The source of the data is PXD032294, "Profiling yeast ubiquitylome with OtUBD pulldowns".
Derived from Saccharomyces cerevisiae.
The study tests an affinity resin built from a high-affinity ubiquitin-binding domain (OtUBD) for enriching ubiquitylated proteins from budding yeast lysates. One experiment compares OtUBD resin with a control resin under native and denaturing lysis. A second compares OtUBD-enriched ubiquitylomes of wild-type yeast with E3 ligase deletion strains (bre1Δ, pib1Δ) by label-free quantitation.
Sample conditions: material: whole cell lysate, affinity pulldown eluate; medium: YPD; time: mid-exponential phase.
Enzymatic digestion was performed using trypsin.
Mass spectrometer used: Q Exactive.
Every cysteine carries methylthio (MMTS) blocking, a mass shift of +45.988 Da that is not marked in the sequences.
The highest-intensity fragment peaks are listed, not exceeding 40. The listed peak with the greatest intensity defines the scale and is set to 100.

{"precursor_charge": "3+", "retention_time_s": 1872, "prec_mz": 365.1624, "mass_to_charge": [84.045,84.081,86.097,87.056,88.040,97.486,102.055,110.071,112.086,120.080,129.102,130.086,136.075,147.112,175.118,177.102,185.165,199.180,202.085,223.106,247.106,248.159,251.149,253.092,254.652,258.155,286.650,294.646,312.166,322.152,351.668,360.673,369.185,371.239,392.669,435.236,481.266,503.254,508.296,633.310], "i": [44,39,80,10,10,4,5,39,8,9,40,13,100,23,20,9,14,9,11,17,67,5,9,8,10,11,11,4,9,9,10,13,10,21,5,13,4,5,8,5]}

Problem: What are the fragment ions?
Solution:
175.118 y1 +R
322.152 y2 +M(+15.99)
435.236 y3 +I
286.650 y4²⁺ +H
258.155 y2-CH4SO
371.239 y3-CH4SO
508.296 y4-CH4SO
254.652 y4-CH4SO²⁺
392.669 y6-NH3²⁺
102.055 a1
84.045 immonium E-H2O
86.097 immonium L/I
87.056 immonium N
88.040 immonium D
110.071 immonium H
112.086 immonium R-NH3
136.075 immonium Y

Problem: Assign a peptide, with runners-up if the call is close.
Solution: EYNDHIM(+15.99)R, 98%

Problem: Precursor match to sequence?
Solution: The m/z should be 365.1626 in theory, so the error is -0.4 ppm.

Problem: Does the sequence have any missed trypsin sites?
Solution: None.

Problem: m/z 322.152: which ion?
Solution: At m/z 322.152 the ion is y2, which denotes the last 2 residues (MR), charge 1+.

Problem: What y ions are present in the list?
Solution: y1, y2, y3 and y4.